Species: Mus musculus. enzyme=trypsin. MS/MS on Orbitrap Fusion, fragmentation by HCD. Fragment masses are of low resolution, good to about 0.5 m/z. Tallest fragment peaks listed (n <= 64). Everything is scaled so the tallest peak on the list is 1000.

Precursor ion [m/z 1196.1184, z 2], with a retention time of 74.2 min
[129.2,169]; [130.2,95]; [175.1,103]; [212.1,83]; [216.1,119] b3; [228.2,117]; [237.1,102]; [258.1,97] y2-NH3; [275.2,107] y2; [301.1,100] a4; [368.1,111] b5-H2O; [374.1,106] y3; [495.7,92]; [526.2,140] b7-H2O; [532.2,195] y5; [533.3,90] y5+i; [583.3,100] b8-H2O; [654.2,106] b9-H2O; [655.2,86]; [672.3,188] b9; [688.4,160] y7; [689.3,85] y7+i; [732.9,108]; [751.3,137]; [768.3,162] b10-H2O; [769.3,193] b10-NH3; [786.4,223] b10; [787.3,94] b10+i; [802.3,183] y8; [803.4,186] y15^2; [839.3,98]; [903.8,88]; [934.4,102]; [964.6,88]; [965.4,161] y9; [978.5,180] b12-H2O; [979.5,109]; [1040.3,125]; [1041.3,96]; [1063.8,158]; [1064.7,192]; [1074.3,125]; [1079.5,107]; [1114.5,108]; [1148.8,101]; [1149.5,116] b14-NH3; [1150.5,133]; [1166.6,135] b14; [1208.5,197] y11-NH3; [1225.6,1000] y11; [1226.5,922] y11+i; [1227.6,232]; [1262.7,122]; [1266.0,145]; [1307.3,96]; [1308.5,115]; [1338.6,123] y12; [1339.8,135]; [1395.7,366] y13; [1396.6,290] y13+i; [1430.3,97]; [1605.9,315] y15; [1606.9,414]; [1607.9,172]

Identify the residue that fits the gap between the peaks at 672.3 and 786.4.
Measured gap 114.1 versus residue mass 114.0: a match to asparagine (N).

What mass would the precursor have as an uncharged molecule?
With 1.00728 as the proton mass, (m/z − 1.00728) × 2 = 2390.222 Da.

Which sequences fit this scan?
SAGLGSAGANPLGLPYYNGVGTVQK
ID confidence: confident, 99%
Other candidates: none close

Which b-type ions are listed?
b3, b9, b10 and b14.

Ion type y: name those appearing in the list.
y2, y3, y5, y7, y8, y9, y11, y12, y13 and y15.